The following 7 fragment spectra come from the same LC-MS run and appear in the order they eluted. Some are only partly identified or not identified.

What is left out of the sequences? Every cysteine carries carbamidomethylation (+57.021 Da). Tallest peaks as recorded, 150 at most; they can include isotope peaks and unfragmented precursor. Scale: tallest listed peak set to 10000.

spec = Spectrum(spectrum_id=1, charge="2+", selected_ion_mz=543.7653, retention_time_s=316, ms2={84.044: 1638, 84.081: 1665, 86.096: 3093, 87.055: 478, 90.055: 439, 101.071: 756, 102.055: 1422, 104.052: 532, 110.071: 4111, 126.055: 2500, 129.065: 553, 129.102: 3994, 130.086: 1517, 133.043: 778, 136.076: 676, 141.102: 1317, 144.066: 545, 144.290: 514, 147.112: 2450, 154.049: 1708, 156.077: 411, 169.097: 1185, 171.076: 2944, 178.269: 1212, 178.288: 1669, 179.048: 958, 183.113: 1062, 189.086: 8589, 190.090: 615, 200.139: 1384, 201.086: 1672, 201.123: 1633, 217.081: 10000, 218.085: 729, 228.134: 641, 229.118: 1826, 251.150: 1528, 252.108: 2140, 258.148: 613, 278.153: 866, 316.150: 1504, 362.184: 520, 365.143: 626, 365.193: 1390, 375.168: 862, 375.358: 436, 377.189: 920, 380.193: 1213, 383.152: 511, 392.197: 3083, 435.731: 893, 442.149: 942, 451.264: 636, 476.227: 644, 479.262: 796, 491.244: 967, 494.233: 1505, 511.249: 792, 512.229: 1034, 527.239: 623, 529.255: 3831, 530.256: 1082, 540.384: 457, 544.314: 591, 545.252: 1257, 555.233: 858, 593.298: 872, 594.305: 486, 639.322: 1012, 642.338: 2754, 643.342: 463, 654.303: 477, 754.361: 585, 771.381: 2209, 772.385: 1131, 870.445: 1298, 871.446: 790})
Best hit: SEVELHNMK, high
Formula: C45H75N13O16S
Error: -1.4 ppm
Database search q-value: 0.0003
Measured neutral mass: 1085.516 Da
Fragment matches: 147.112 -> y1, 278.153 -> y2, 392.197 -> y3, 529.255 -> y4, 642.338 -> y5, 771.381 -> y6, 870.445 -> y7, 435.731 -> y7^2, 217.081 -> b2, 316.150 -> b3, 129.102 -> y1-H2O, 130.086 -> y1-NH3, 375.168 -> y3-NH3, 512.229 -> y4-NH3, 754.361 -> y6-NH3, 377.189 -> y6-H2O^2, 491.244 -> y8-H2O^2, 189.086 -> a2, 201.123 -> internal EV-CO, 229.118 -> internal EV, 251.150 -> internal LH, 252.108 -> internal HN, 362.184 -> internal ELH-H2O, 365.193 -> internal LHN, 380.193 -> internal ELH, 383.152 -> internal HNM, 479.262 -> internal VELH, 494.233 -> internal ELHN, 84.044 -> immonium E-H2O, 84.081 -> immonium K-NH3, 86.096 -> immonium L/I, 87.055 -> immonium N, 102.055 -> immonium E, 104.052 -> immonium M, 110.071 -> immonium H, 190.090 -> a2 M+1, 218.085 -> b2 M+1, 530.256 -> y4 M+1, 643.342 -> y5 M+1, 772.385 -> y6 M+1, 871.446 -> y7 M+1

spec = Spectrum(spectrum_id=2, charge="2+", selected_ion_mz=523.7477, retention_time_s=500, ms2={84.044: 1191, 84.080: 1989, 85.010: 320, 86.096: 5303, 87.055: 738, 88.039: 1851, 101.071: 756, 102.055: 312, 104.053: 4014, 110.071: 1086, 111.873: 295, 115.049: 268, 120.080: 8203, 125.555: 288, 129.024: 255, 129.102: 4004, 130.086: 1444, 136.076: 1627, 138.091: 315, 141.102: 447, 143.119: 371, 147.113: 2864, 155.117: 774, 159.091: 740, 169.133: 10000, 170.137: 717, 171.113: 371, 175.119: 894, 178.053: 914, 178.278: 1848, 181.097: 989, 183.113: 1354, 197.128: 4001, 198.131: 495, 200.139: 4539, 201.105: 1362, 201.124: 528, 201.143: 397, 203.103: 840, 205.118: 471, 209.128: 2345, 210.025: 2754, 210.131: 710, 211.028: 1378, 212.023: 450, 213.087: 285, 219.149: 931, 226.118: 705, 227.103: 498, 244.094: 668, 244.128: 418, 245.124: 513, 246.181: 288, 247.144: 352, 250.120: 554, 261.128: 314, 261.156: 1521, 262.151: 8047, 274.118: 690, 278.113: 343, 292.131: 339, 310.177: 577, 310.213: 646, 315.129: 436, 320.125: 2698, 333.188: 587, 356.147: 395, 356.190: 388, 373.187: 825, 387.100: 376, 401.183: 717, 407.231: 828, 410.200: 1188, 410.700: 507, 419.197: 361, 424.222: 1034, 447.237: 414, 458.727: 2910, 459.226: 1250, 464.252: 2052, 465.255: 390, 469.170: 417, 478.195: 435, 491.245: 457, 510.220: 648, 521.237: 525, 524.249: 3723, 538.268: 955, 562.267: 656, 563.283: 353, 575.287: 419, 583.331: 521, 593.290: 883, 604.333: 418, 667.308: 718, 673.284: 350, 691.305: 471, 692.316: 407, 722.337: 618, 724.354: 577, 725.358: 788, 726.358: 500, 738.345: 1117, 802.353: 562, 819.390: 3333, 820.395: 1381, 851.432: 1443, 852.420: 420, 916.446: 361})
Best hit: NLQEDNWK, low
Measured neutral mass: 1045.481 Da
Fragment matches: 147.113 -> y1, 333.188 -> y2, 447.237 -> y3, 562.267 -> y4, 691.305 -> y5, 356.190 -> b3, 129.102 -> y1-H2O, 130.086 -> y1-NH3, 673.284 -> y5-H2O, 401.183 -> y6-H2O^2, 87.055 -> a1, 200.139 -> a2, 84.044 -> immonium E-H2O, 84.080 -> immonium K-NH3, 86.096 -> immonium L/I, 88.039 -> immonium D, 101.071 -> immonium Q, 102.055 -> immonium E, 159.091 -> immonium W, 201.143 -> a2 M+1

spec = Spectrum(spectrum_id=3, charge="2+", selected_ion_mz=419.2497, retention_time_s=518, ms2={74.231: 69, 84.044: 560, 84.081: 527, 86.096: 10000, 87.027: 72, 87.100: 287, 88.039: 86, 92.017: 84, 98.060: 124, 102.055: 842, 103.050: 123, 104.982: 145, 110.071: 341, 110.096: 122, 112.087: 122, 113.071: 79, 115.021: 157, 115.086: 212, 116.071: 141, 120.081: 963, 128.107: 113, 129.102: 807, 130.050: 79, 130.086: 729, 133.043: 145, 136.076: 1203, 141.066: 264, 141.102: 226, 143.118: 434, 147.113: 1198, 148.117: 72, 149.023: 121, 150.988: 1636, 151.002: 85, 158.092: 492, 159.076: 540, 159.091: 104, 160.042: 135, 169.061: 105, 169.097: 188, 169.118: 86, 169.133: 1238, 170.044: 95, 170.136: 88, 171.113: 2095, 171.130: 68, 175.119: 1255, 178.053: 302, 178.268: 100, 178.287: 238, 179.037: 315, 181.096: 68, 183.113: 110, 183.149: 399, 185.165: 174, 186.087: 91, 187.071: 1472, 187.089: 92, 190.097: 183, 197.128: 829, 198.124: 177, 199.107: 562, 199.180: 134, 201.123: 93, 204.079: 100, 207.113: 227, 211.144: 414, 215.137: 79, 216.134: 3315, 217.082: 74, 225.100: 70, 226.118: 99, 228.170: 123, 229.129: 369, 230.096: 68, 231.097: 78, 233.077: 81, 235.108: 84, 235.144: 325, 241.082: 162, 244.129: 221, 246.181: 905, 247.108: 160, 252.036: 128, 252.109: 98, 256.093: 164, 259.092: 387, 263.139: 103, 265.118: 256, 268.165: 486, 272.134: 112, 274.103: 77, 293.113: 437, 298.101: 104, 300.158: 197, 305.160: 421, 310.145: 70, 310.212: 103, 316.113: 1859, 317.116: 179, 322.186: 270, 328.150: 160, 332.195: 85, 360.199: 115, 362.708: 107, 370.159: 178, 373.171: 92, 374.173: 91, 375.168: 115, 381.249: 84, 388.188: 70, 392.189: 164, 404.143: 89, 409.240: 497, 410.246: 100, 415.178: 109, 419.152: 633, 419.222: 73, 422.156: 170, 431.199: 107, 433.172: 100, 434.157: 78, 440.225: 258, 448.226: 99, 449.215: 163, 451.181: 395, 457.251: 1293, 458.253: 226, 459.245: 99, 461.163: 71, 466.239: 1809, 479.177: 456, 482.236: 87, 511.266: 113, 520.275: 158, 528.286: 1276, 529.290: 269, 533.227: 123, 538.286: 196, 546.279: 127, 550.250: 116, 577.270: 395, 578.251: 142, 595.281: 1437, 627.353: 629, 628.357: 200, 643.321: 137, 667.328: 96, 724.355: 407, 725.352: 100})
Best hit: LPVAPAGGR, fairly high
Formula: C37H64N12O10
Error: -2.4 ppm
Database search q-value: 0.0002
Measured neutral mass: 836.485 Da
Fragment matches: 175.119 -> y1, 360.199 -> y4, 457.251 -> y5, 229.129 -> y5^2, 528.286 -> y6, 627.353 -> y7, 362.708 -> y8^2, 211.144 -> b2, 310.212 -> b3, 381.249 -> b4, 158.092 -> y1-NH3, 272.134 -> y3-NH3, 440.225 -> y5-NH3, 511.266 -> y6-NH3, 183.149 -> a2, 186.087 -> internal AGG, 226.118 -> internal PAG, 268.165 -> internal PVA, 86.096 -> immonium L/I, 112.087 -> immonium R-NH3, 87.100 -> immonium L/I M+1, 458.253 -> y5 M+1, 529.290 -> y6 M+1, 628.357 -> y7 M+1

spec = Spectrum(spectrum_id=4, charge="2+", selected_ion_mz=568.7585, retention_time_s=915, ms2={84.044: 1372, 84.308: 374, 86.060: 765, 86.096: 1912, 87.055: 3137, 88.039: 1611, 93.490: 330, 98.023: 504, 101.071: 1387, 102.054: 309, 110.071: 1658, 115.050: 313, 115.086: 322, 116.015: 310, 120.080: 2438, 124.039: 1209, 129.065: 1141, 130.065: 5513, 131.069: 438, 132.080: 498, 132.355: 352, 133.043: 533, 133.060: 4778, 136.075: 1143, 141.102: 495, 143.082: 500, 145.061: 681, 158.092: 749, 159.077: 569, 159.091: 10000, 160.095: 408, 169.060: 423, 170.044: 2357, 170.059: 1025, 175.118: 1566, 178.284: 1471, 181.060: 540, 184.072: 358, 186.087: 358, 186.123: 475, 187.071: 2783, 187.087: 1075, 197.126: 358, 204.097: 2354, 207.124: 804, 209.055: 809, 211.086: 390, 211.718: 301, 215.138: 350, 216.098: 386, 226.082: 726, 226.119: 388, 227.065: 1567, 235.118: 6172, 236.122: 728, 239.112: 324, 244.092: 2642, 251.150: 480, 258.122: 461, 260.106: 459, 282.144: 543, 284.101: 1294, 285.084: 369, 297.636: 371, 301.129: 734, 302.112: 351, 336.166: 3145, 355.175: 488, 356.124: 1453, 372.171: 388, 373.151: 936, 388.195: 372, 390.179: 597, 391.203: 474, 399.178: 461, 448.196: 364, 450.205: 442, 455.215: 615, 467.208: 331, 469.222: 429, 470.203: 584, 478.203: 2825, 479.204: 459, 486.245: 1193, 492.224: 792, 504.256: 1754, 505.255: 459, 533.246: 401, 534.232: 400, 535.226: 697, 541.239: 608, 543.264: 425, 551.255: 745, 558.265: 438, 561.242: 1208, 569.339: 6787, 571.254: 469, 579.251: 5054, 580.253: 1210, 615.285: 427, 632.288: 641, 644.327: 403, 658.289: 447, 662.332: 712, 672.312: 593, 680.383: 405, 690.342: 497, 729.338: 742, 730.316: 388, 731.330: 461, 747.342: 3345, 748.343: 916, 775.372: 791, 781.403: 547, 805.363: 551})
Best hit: DQPHTPAWNA, high
Formula: C50H69N15O16
Error: -2.0 ppm
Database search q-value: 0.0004
Measured neutral mass: 1135.502 Da
Fragment matches: 204.097 -> y2, 390.179 -> y3, 558.265 -> y5, 244.092 -> b2, 478.203 -> b4, 579.251 -> b5, 747.342 -> b7, 467.208 -> b8^2, 186.087 -> y2-H2O, 187.071 -> y2-NH3, 373.151 -> y3-NH3, 541.239 -> y5-NH3, 226.082 -> b2-H2O, 227.065 -> b2-NH3, 561.242 -> b5-H2O, 658.289 -> b6-H2O, 730.316 -> b7-NH3, 88.039 -> a1, 216.098 -> a2, 450.205 -> a4, 551.255 -> a5, 336.166 -> internal PHT, 355.175 -> internal PAW, 504.256 -> internal PHTPA, 84.044 -> immonium Q-NH3, 87.055 -> immonium N, 101.071 -> immonium Q, 110.071 -> immonium H, 159.091 -> immonium W, 160.095 -> immonium W M+1, 479.204 -> b4 M+1, 505.255 -> internal PHTPA M+1, 580.253 -> b5 M+1, 748.343 -> b7 M+1

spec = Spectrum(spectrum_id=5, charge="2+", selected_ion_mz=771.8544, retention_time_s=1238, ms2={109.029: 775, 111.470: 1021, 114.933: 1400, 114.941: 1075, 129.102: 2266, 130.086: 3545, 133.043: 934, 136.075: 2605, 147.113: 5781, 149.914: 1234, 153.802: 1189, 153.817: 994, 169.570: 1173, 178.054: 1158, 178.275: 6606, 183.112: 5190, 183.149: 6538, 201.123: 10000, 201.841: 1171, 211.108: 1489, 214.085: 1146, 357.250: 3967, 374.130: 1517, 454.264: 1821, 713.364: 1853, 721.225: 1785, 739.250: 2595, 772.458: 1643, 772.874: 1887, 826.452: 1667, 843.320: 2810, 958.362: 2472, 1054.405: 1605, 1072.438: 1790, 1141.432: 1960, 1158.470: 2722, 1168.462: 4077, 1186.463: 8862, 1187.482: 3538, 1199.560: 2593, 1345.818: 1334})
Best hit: EVDSGNDIYGNPIK with a sodium ion in place of a proton (+21.982 Da) (unlocalised), low
Measured neutral mass: 1541.694 Da
Fragment matches: 147.113 -> y1, 357.250 -> y3, 1199.560 -> y11, 739.250 -> b7, 1186.463 -> b11, 129.102 -> y1-H2O, 130.086 -> y1-NH3, 454.264 -> y4-NH3, 211.108 -> b2-H2O, 1054.405 -> b10-H2O, 1168.462 -> b11-H2O, 201.123 -> a2, 1158.470 -> a11, 374.130 -> internal DSGN, 136.075 -> immonium Y

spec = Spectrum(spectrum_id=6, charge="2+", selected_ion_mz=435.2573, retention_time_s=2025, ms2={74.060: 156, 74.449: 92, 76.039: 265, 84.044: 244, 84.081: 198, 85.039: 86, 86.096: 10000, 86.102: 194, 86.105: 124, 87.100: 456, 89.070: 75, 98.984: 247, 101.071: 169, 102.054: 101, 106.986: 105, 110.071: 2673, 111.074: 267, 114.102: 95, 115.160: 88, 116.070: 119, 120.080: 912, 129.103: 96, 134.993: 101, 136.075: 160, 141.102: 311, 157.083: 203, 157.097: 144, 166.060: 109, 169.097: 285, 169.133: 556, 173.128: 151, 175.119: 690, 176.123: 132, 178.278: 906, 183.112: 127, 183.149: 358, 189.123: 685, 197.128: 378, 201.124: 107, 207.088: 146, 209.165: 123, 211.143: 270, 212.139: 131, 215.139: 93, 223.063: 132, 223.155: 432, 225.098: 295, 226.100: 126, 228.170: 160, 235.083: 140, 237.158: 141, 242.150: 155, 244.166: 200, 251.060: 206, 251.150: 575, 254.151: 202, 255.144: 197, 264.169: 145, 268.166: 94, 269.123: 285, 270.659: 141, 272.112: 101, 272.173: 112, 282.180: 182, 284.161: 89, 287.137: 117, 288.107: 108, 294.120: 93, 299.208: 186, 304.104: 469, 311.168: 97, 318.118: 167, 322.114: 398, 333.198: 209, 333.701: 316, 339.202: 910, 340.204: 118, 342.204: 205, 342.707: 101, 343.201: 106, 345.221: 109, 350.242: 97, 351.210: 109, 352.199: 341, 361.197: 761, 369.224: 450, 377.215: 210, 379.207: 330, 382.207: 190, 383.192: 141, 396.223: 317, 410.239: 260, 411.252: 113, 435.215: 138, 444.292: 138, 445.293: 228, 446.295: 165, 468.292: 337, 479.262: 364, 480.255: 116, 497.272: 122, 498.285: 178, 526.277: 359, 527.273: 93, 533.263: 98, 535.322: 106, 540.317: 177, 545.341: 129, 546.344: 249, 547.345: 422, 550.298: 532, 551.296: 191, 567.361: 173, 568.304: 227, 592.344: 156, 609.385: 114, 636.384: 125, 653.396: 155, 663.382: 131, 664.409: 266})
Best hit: APLQGTLLG, medium
Measured neutral mass: 868.500 Da
Fragment matches: 76.039 -> y1, 189.123 -> y2, 169.097 -> b2, 282.180 -> b3, 410.239 -> b4, 568.304 -> b6, 264.169 -> b3-H2O, 550.298 -> b6-H2O, 663.382 -> b7-H2O, 141.102 -> a2, 339.202 -> internal PLQ, 396.223 -> internal PLQG, 497.272 -> internal PLQGT, 74.060 -> immonium T, 84.044 -> immonium Q-NH3, 86.096 -> immonium L/I, 101.071 -> immonium Q, 87.100 -> immonium L/I M+1, 340.204 -> internal PLQ M+1

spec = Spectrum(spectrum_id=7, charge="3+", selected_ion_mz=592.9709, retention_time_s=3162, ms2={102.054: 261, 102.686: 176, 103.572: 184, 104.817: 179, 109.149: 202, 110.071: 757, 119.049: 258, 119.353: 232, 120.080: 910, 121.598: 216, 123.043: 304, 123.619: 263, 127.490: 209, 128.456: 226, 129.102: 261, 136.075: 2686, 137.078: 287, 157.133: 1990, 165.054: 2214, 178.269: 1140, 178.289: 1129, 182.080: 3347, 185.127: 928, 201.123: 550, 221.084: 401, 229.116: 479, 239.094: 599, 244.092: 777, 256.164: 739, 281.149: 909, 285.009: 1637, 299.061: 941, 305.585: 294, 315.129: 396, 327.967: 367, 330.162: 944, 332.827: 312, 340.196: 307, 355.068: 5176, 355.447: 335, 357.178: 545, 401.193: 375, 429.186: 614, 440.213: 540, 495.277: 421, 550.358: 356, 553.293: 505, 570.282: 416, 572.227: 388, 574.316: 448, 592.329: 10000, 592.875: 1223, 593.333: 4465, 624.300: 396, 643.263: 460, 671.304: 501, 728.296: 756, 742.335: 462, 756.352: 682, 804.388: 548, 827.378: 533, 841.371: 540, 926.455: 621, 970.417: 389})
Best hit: AIAANEADAVTLDAGLVY, fairly high
Formula: C78H125N19O28
Error: -1.8 ppm
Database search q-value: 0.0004
Measured neutral mass: 1775.891 Da
Fragment matches: 182.080 -> y1, 281.149 -> y2, 185.127 -> b2, 256.164 -> b3, 570.282 -> b6, 756.352 -> b8, 827.378 -> b9, 926.455 -> b10, 624.300 -> b7-NH3, 157.133 -> a2, 244.092 -> internal DAG, 315.129 -> internal ANE, 330.162 -> internal TLD, 357.178 -> internal ADAV, 102.054 -> immonium E, 136.075 -> immonium Y, 137.078 -> immonium Y M+1

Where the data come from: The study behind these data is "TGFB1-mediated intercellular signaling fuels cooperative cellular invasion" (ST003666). The sample analysed here came from Homo sapiens. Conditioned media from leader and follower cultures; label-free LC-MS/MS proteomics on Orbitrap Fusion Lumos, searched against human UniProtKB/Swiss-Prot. Recorded for this sample: material: conditioned medium; strain: follower subpopulation. Protease used: trypsin. Spectra from Thermo Orbitrap Fusion Lumos Tribrid, fragmentation method HCD.